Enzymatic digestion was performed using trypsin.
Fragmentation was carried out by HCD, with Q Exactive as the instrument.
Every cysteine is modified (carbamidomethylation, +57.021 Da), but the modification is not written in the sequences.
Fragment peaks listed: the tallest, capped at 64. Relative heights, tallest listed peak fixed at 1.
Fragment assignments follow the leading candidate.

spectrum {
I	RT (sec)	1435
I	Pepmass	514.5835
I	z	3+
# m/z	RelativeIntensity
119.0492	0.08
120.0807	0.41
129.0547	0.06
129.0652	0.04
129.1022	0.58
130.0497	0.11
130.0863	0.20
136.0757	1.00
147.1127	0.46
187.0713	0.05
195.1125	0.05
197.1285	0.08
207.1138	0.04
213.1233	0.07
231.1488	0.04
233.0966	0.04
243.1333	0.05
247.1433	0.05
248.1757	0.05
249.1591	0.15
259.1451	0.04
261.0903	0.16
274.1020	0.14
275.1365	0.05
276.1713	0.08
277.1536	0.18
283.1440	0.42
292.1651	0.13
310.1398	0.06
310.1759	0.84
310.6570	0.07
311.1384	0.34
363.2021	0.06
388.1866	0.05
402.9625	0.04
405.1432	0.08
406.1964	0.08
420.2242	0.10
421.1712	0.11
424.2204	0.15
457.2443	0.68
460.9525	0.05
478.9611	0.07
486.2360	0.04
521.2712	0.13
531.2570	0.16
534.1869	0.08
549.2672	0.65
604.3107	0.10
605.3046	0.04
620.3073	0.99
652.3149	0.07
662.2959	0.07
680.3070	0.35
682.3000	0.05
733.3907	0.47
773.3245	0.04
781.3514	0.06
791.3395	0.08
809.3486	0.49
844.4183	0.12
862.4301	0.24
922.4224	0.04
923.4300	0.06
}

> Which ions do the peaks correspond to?
147.1127: y1 +K | 310.1759: y2 +Y | 457.2443: y3 +F | 620.3073: y4 +Y | 310.6570: y4++ | 733.3907: y5 +I | 862.4301: y6 +E | 276.1713: b2 +KF | 363.2021: b3 +S | 420.2242: b4 +G | 549.2672: b5 +E | 275.1365: b5++ | 680.3070: b6 +M | 809.3486: b7 +E | 129.1022: y1-H2O | 130.0863: y1-NH3 | 292.1651: y2-H2O | 844.4183: y6-H2O | 259.1451: b2-NH3 | 531.2570: b5-H2O | 662.2959: b6-H2O | 791.3395: b7-H2O | 248.1757: a2 | 521.2712: a5 | 652.3149: a6 | 781.3514: a7 | 187.0713: internal GE | 233.0966: internal EM-CO | 243.1333: internal EI | 249.1591: internal IY-CO | 261.0903: internal EM | 274.1020: internal SGE | 277.1536: internal IY | 283.1440: internal YF-CO | 311.1384: internal YF | 388.1866: internal EIY-H2O | 405.1432: internal SGEM | 406.1964: internal EIY | 421.1712: internal FSGE | 424.2204: internal IYF | 120.0807: imm F | 136.0757: imm Y

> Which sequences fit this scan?
#1 KFSGEMEIYFYK	confident

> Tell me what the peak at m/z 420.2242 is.
The annotation at m/z 420.2242 is b4, which stands for the first 4 residues (KFSG), charge 1+.

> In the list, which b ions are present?
b2, b3, b4, b5, b6 and b7.